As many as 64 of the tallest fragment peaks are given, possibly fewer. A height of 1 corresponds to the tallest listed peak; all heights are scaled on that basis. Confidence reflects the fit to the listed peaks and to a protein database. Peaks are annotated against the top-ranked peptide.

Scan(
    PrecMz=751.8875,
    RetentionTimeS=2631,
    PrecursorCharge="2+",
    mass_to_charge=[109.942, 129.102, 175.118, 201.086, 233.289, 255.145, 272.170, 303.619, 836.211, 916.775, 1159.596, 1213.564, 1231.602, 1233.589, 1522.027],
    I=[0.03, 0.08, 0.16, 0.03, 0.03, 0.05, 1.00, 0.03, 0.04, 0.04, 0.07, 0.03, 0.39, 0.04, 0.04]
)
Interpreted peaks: 175.118 = y1+ +R, 272.170 = y2+ +P, 201.086 = b2+ +EA, 1231.602 = b12+, 255.145 = y2-NH3+
Ranking:
- EAAATALGQFRDPR: uncertain

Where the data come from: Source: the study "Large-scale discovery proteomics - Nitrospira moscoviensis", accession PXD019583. Sample source (organism): Nitrospira moscoviensis. Proteolysis: trypsin. Mass spectrometer used: Q Exactive.